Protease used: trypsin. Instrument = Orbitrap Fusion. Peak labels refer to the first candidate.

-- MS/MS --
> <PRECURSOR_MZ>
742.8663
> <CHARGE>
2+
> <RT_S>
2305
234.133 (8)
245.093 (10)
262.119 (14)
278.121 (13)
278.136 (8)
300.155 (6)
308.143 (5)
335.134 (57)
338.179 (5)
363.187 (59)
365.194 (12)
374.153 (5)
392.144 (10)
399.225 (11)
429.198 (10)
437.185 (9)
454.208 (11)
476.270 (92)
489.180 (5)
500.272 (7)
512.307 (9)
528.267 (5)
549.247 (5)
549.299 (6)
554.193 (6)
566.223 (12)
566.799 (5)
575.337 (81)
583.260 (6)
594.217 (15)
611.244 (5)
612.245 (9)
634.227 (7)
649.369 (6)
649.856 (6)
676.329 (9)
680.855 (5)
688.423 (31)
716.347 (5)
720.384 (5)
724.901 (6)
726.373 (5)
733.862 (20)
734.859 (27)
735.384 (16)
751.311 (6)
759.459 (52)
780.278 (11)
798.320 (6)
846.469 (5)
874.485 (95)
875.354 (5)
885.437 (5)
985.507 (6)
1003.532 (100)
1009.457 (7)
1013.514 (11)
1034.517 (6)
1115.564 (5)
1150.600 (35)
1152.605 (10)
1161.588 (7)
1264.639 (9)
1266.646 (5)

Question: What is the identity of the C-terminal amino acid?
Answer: K = lysine.

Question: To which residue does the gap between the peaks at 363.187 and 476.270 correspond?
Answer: The residue mass of leucine or isoleucine (L/I) is 113.084, which matches the gap of 113.083.

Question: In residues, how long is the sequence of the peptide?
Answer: 13 residues.

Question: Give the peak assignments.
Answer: 363.19 is y3 | 476.27 is y4 | 575.34 is y5 | 688.42 is y6 | 759.46 is y7 | 874.49 is y8 | 1003.53 is y9 | 1150.60 is y10 | 1264.64 is y11 | 335.13 is b3 | 611.24 is b5 | 1009.46 is b9 | 566.80 is y10-H2O²⁺ | 594.22 is b5-NH3 | 780.28 is b7-NH3 | 733.86 is precursor-H2O²⁺ | 262.12 is int(NF) | 300.16 is int(DAI) | 392.14 is int(FED) | 399.23 is int(DAIV) | 429.20 is int(EDAI)

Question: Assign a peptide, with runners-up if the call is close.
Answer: GYNFEDAIVISEK
Chance of being right: 99%
Lower-ranked matches: none

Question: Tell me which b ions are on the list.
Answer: b3, b5 and b9.

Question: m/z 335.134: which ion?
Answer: m/z 335.134 represents b3, namely the first 3 residues (GYN), charge 1+.